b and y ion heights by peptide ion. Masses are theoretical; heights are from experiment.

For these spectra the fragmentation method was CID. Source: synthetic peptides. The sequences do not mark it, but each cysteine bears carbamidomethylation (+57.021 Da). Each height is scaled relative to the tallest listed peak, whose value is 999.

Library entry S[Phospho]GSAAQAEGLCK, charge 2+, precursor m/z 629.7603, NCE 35
225.027 | 60 (b(2))
307.143 | 549 (y(2))
312.059 | 220 (b(3))
339.168 | 40 (y(6)²⁺)
383.096 | 180 (b(4))
403.197 | 40 (y(7)²⁺)
420.228 | 130 (y(3))
438.716 | 40 (y(8)²⁺)
454.133 | 340 (b(5))
474.234 | 50 (y(9)²⁺)
477.249 | 869 (y(4))
517.750 | 160 (y(10)²⁺)
546.261 | 240 (y(11)²⁺)
582.192 | 330 (b(6))
606.292 | 569 (y(5))
653.229 | 130 (b(7))
677.329 | 969 (y(6))
782.272 | 250 (b(8))
805.387 | 999 (y(7))
839.293 | 30 (b(9))
876.424 | 559 (y(8))
947.461 | 380 (y(9))
952.377 | 170 (b(10))
1034.494 | 30 (y(10))
1112.408 | 190 (b(11))

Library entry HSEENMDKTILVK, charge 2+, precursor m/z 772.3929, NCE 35
225.098 | 57 (b(2))
246.181 | 94 (y(2))
354.141 | 57 (b(3))
359.265 | 132 (y(3))
472.349 | 132 (y(4))
474.283 | 19 (y(8)²⁺)
483.183 | 170 (b(4))
486.198 | 19 (b(8)²⁺)
531.305 | 38 (y(9)²⁺)
536.722 | 57 (b(9)²⁺)
573.397 | 207 (y(5))
593.264 | 94 (b(10)²⁺)
595.826 | 57 (y(10)²⁺)
597.226 | 151 (b(5))
649.806 | 151 (b(11)²⁺)
660.347 | 75 (y(11)²⁺)
699.340 | 773 (b(12)²⁺)
701.492 | 528 (y(6))
703.863 | 622 (y(12)²⁺)
728.267 | 999 (b(6))
816.519 | 189 (y(7))
843.294 | 698 (b(7))
947.559 | 75 (y(8))
971.389 | 207 (b(8))
1061.602 | 207 (y(9))
1072.436 | 38 (b(9))
1185.521 | 264 (b(10))
1190.645 | 170 (y(10))
1298.604 | 283 (b(11))
1319.688 | 264 (y(11))
1397.673 | 170 (b(12))
1406.720 | 151 (y(12))

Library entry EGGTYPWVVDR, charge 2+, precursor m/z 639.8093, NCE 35
290.146 | 80 (y(2))
345.140 | 20 (b(4))
386.211 | 40 (y(6)²⁺)
389.214 | 190 (y(3))
467.743 | 60 (y(7)²⁺)
488.283 | 70 (y(4))
508.204 | 90 (b(5))
546.777 | 20 (y(9)²⁺)
674.362 | 30 (y(5))
771.415 | 999 (y(6))
890.404 | 30 (b(8))
934.478 | 130 (y(7))
989.473 | 20 (b(9))
1035.526 | 20 (y(8))

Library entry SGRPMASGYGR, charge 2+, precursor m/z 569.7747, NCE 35
175.119 | 20 (y(1))
300.650 | 10 (b(6)²⁺)
301.162 | 270 (b(3))
395.204 | 10 (y(3))
419.697 | 120 (y(8)²⁺)
452.225 | 50 (y(4))
497.748 | 40 (y(9)²⁺)
526.259 | 30 (y(10)²⁺)
529.255 | 30 (b(5))
539.257 | 130 (y(5))
600.292 | 40 (b(6))
610.294 | 130 (y(6))
687.324 | 40 (b(7))
741.335 | 50 (y(7))
744.346 | 80 (b(8))
838.388 | 999 (y(8))
907.409 | 100 (b(9))
964.431 | 120 (b(10))

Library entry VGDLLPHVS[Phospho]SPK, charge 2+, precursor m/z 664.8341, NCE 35
244.166 | 60 (y(2))
272.124 | 70 (b(3))
331.198 | 50 (y(3))
367.665 | 80 (y(6)²⁺)
385.208 | 100 (b(4))
416.240 | 40 (b(8)²⁺)
498.196 | 589 (y(4))
499.739 | 170 (b(9)²⁺)
529.276 | 100 (y(9)²⁺)
543.255 | 30 (b(10)²⁺)
586.789 | 210 (y(10)²⁺)
591.781 | 20 (b(11)²⁺)
595.345 | 30 (b(6))
597.264 | 20 (y(5))
732.404 | 40 (b(7))
734.323 | 140 (y(6))
831.376 | 999 (y(7))
944.460 | 70 (y(8))
998.471 | 10 (b(9))
1057.544 | 10 (y(9))
1085.503 | 20 (b(10))
1182.555 | 30 (b(11))

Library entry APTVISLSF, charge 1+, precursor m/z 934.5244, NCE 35
366.202 | 10 (y(3))
369.213 | 100 (b(4))
453.234 | 40 (y(4))
482.297 | 270 (b(5))
566.318 | 140 (y(5))
569.329 | 350 (b(6))
665.387 | 50 (y(6))
682.413 | 769 (b(7))
766.435 | 30 (y(7))
769.445 | 999 (b(8))

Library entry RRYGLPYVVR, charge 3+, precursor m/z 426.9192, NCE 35
157.108 | 60 (b(2)²⁺)
175.119 | 380 (y(1))
238.640 | 30 (b(3)²⁺)
267.151 | 170 (b(4)²⁺)
274.187 | 90 (y(2))
313.210 | 20 (b(2))
317.190 | 779 (y(5)²⁺)
323.693 | 200 (b(5)²⁺)
372.219 | 60 (b(6)²⁺)
373.256 | 450 (y(3))
453.751 | 559 (b(7)²⁺)
503.285 | 999 (b(8)²⁺)
533.294 | 40 (b(4))
536.319 | 500 (y(4))
552.819 | 669 (b(9)²⁺)
561.825 | 210 (y(9)²⁺)
633.372 | 789 (y(5))
646.378 | 30 (b(5))
746.456 | 30 (y(6))
803.477 | 30 (y(7))
906.494 | 20 (b(7))
966.541 | 40 (y(8))
1005.563 | 30 (b(8))

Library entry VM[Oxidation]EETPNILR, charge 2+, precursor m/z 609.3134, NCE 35
175.119 | 10 (y(1))
247.111 | 180 (b(2))
288.203 | 140 (y(2))
376.154 | 100 (b(3))
401.287 | 30 (y(3))
505.196 | 160 (b(4))
515.330 | 10 (y(4))
559.779 | 250 (y(9)²⁺)
713.430 | 350 (y(6))
842.473 | 240 (y(7))
930.424 | 110 (b(8))
971.516 | 999 (y(8))
1043.508 | 50 (b(9))

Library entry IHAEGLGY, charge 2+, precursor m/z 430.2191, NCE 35
182.081 | 420 (y(1))
239.103 | 729 (y(2))
251.150 | 30 (b(2))
322.187 | 40 (b(3))
339.682 | 30 (b(7)²⁺)
352.187 | 40 (y(3))
409.208 | 70 (y(4))
451.230 | 80 (b(4))
508.251 | 40 (b(5))
538.251 | 30 (y(5))
609.288 | 20 (y(6))
621.336 | 999 (b(6))
678.357 | 639 (b(7))

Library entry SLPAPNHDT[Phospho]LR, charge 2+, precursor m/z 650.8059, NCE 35
288.203 | 80 (y(2))
369.213 | 30 (b(4))
418.177 | 60 (y(6)²⁺)
466.703 | 130 (y(7)²⁺)
469.217 | 10 (y(3))
502.221 | 500 (y(8)²⁺)
550.748 | 999 (y(9)²⁺)
584.244 | 20 (y(4))
607.290 | 20 (y(10)²⁺)
832.395 | 20 (b(8))
835.346 | 20 (y(6))
932.399 | 120 (y(7))
1003.436 | 20 (y(8))
1013.409 | 20 (b(9))
1100.488 | 50 (y(9))
1126.493 | 20 (b(10))

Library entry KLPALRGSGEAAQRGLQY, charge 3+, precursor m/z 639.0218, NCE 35
242.186 | 20 (b(2))
746.921 | 40 (b(15)²⁺)
788.913 | 10 (y(15)²⁺)
803.463 | 20 (b(16)²⁺)
837.440 | 999 (y(16)²⁺)
867.492 | 40 (b(17)²⁺)
893.982 | 200 (y(17)²⁺)

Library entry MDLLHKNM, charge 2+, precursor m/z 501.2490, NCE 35
150.058 | 42 (y(1))
247.075 | 605 (b(2))
264.101 | 183 (y(2))
265.131 | 84 (y(4)²⁺)
321.673 | 56 (y(5)²⁺)
360.159 | 718 (b(3))
369.702 | 141 (b(6)²⁺)
378.215 | 957 (y(6)²⁺)
392.196 | 464 (y(3))
426.723 | 830 (b(7)²⁺)
435.729 | 957 (y(7)²⁺)
473.243 | 549 (b(4))
529.255 | 999 (y(4))
610.302 | 380 (b(5))
642.339 | 422 (y(5))
738.397 | 492 (b(6))
755.423 | 380 (y(6))
852.440 | 155 (b(7))
870.450 | 408 (y(7))

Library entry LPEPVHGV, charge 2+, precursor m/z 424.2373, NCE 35
175.108 | 20 (y(2))
211.144 | 50 (b(2))
312.167 | 40 (y(3))
337.187 | 60 (b(6)²⁺)
340.187 | 70 (b(3))
365.698 | 50 (b(7)²⁺)
367.695 | 999 (y(7)²⁺)
508.288 | 160 (y(5))
536.308 | 20 (b(5))
637.330 | 110 (y(6))
673.367 | 30 (b(6))
734.383 | 70 (y(7))